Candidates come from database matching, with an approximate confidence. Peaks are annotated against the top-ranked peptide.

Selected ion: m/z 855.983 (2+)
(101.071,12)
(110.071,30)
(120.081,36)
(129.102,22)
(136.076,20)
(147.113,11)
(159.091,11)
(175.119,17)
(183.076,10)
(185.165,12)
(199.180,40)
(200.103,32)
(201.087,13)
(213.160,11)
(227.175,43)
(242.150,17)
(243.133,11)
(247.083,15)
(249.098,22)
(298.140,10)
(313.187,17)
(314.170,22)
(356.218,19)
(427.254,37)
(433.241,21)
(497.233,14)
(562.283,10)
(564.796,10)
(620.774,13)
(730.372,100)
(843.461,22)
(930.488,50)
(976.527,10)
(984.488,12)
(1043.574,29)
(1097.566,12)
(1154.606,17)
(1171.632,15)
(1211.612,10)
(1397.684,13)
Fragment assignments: y1 at 147.113, y4 at 433.241, y5 at 562.283, y7 at 730.372, y8 at 843.461, y9 at 930.488, y10 at 1043.574, y11 at 1171.632, b2 at 227.175, b3 at 356.218, b4 at 427.254, y1-H2O at 129.102, y11-NH3 at 1154.606, a2 at 199.180, internal EA-H2O at 183.076, internal AQ at 200.103, internal EA at 201.087, internal LQ at 242.150, internal LE at 243.133, internal PAE at 298.140, internal ALQ at 313.187, internal LEA at 314.170, internal PAEAQ at 497.233, Q immonium at 101.071
Assignment: LLEALQLSLPAEAQSK (very strong, 99%)
Modified residues: none; Molecular formula: C76H131N19O25; Backbone bonds with an ion: 11 of 15; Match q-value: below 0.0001

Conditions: Taxonomy: Homo sapiens. Experimental condition: strain: VCaP; material: prostate cancer cell line. The protease here was trypsin. Fragment spectra were generated by HCD and measured on Q Exactive Plus.